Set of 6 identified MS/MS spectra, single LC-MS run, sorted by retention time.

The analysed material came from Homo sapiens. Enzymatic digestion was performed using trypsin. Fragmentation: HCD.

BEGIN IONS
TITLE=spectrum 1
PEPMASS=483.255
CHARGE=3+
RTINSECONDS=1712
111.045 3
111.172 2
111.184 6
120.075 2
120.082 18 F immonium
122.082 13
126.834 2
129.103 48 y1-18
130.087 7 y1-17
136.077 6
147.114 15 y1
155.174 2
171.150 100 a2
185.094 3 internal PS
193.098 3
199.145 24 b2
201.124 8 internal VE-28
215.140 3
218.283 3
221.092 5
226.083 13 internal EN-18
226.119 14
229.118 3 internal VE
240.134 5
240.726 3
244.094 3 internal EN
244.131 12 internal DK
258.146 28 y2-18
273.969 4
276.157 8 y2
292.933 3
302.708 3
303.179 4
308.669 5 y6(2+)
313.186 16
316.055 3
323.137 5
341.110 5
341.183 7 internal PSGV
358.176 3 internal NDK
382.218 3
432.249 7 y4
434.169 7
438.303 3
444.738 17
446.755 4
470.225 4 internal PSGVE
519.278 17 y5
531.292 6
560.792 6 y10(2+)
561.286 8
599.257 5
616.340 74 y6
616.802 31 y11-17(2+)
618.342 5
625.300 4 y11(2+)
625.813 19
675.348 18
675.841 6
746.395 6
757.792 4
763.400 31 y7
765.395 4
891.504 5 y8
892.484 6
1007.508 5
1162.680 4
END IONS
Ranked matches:
#1 VVENDKFPSGVEK (prob. 0.99)

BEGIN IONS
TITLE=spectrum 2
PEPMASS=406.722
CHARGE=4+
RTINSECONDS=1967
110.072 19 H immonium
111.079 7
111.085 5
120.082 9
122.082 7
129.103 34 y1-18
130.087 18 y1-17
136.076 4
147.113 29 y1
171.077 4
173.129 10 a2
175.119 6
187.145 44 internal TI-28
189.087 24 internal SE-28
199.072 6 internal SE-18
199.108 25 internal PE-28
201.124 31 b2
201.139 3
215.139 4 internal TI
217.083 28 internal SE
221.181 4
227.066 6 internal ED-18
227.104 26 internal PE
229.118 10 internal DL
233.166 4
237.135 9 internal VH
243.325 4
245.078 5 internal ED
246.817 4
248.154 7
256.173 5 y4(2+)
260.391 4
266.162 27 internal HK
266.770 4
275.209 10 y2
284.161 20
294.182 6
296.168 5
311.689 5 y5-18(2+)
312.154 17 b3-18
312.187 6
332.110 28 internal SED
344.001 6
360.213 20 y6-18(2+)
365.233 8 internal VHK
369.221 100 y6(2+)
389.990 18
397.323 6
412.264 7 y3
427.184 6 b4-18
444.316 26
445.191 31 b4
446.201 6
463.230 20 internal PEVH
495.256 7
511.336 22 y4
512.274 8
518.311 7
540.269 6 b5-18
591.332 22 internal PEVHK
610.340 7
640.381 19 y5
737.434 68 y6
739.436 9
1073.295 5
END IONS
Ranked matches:
#1 LSEDLN[+0.9840]TIPEVHKK (prob. 0.98)

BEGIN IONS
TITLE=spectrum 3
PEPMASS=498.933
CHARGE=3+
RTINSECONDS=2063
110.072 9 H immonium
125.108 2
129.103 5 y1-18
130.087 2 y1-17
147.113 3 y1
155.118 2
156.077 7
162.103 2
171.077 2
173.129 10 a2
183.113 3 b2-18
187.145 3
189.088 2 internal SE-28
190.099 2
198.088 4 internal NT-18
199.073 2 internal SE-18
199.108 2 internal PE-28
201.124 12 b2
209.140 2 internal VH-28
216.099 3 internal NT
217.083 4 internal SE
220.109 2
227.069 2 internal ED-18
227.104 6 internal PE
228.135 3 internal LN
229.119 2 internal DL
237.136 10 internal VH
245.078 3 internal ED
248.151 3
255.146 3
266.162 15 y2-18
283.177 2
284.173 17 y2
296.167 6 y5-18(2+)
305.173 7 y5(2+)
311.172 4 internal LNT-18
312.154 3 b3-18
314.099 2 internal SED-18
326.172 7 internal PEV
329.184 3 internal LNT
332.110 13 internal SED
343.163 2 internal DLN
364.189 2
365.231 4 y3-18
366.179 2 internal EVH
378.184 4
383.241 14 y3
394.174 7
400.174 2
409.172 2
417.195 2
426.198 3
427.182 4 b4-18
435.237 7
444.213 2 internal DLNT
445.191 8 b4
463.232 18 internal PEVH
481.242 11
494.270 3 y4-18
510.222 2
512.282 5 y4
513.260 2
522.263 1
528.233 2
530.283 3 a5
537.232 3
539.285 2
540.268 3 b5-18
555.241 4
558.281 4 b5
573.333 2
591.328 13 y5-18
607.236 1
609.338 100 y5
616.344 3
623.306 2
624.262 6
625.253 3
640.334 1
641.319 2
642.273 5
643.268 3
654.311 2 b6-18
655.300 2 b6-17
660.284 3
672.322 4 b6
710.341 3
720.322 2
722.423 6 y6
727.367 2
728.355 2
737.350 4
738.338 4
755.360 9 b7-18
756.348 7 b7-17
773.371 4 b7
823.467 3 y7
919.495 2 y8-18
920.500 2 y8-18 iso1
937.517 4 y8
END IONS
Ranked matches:
#1 LSEDLNTIPEVHK (prob. 0.99)

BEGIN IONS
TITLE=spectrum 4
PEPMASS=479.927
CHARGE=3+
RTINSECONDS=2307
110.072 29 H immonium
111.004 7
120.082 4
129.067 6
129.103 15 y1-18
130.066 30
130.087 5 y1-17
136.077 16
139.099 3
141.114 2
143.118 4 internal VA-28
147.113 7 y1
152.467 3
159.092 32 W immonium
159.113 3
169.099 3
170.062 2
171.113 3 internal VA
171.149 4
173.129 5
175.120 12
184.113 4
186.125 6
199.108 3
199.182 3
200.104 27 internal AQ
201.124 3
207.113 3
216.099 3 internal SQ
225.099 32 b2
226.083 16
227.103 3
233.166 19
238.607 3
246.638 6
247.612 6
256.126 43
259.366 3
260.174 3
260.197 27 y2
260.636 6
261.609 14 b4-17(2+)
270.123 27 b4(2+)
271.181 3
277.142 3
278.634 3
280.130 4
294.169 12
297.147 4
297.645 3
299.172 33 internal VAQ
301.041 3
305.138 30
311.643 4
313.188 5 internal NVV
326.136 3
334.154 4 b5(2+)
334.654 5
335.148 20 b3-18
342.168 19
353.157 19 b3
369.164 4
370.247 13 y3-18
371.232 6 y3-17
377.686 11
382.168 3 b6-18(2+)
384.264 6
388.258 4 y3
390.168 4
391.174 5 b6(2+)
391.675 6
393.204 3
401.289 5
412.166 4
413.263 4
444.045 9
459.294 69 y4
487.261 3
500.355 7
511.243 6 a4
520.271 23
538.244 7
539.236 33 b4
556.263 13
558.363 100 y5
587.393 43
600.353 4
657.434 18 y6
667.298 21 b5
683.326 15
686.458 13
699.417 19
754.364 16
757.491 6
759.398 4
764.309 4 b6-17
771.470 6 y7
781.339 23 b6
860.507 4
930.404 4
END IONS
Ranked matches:
#1 HSQWQNVVAQIK (prob. 0.99)

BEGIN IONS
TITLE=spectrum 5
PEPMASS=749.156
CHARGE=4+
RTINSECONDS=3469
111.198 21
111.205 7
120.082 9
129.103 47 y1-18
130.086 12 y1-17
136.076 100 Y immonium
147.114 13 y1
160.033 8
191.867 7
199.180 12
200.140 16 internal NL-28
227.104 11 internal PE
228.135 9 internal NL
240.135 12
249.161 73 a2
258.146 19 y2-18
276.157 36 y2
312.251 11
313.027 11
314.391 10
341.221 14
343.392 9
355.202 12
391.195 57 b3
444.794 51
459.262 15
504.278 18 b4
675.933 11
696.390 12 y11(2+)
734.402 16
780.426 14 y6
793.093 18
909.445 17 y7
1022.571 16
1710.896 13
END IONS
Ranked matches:
#1 LYNLLPEKSWEIDLKQLEYLIDEK isolated at M+1 (prob. 0.90)

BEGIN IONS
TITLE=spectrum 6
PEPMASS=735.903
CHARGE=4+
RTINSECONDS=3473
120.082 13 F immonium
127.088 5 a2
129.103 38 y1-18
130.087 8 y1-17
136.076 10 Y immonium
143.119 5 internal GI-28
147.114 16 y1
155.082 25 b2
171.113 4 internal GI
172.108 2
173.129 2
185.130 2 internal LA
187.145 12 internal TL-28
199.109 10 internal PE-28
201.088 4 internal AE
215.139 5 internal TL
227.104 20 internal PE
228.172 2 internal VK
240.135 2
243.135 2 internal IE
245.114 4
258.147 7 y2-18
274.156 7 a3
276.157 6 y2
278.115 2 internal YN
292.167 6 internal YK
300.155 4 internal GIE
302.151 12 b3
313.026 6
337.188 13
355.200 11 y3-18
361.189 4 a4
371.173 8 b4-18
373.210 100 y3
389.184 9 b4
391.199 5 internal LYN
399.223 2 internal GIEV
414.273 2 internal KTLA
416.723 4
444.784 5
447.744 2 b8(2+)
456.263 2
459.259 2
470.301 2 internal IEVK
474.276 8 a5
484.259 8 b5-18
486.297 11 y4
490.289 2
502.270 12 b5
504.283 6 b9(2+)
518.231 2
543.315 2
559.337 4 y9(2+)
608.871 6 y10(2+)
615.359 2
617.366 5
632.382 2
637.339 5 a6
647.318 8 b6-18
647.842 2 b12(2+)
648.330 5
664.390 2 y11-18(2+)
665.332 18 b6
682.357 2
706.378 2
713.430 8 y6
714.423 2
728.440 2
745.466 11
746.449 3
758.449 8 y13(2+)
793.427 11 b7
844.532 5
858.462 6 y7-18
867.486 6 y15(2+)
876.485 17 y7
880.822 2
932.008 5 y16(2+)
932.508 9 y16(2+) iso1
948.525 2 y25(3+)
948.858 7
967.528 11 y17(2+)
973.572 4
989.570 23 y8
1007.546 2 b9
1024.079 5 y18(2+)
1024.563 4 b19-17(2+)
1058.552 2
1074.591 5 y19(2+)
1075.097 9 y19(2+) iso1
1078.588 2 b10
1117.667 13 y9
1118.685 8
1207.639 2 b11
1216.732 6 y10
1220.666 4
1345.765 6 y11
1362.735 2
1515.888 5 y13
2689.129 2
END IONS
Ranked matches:
#1 PGFSLYKTLAESMGIEVKLYNLLPEK (prob. 0.99)